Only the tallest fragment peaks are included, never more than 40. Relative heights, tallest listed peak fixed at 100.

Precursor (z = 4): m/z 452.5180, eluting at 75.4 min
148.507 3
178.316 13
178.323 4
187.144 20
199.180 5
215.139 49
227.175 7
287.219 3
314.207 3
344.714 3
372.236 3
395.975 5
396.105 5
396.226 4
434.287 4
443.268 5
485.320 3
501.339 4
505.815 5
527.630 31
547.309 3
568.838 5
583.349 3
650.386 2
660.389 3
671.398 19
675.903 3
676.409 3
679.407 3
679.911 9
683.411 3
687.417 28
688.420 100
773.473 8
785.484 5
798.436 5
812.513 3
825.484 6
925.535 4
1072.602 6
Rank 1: IIPTTELPKKPDWIR
Reliability: 0.90
Other candidates: -
Modifications: none | Precursor mass error: +1.4 ppm | Cleavages seen: 5 of 14 | Residues whose order the peaks leave open: P3-E6, L7-K9, K10-D12, W13-I14
Fragment assignments: 527.63: y13^3, 395.98: y13^4, 798.44: z6, 568.84: z9^2 +LPK, 227.18: b2 +II, 505.82: c9^2, 675.90: c12^2 +KPD, 825.48: c14^2 +WI, 199.18: a2, 396.23: y13^4 13C, 676.41: c12^2 13C

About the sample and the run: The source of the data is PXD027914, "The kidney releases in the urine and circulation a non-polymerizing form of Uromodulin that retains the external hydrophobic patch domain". The sample: organism: Homo sapiens; method: Orbitrap Fusion Lumos, trypsin digest, EThcD. Proteins were subjected to digestion with trypsin. These are EThcD spectra.